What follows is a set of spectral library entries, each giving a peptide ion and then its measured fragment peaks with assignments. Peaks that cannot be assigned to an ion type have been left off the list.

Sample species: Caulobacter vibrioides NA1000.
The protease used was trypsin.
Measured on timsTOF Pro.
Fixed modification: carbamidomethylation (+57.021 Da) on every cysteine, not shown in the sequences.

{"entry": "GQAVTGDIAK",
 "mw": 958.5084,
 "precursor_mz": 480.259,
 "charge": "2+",
 "mz": [218.1458, 240.0953, 257.1245, 274.0996, 331.2307, 440.2165, 446.2636, 503.2802, 586.3172, 604.3274, 703.3936, 774.4354],
 "intensity": [0.04, 0.03, 0.07, 0.07, 0.11, 0.03, 0.04, 0.19, 0.04, 1.00, 0.47, 0.96],
 "assignment": ["y2", "b3-NH3", "b3", "internal TGD", "y3", "b5-NH3", "y4", "y5", "y6-H2O", "y6", "y7", "y8"]}
Certainty: secure, 99%

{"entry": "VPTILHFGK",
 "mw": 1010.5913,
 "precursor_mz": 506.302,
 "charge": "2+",
 "mz": [251.1505, 351.1978, 425.2724, 488.2609, 562.3366, 601.3453, 709.4030, 714.4247, 815.4778, 912.5269, 1011.5942],
 "intensity": [0.03, 0.08, 0.05, 0.21, 0.05, 0.30, 0.07, 0.25, 0.27, 1.00, 0.10],
 "assignment": ["internal LH", "y3", "internal PTIL", "y4", "internal PTILH", "y5", "internal PTILHF", "y6", "y7", "y8", "prec"]}
Certainty: secure, 99%

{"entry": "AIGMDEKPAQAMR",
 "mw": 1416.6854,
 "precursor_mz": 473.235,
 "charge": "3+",
 "mz": [373.1776, 505.2529, 523.2573, 576.2958, 588.7812, 673.3404, 801.4398, 930.4761, 1045.5106, 1233.5635],
 "intensity": [0.02, 0.09, 0.03, 0.04, 0.03, 1.00, 0.05, 0.04, 0.08, 0.44],
 "assignment": ["b7++", "y4", "y9++", "y5", "y10++", "y6", "y7", "y8", "y9", "y11"]}
Certainty: secure, 99%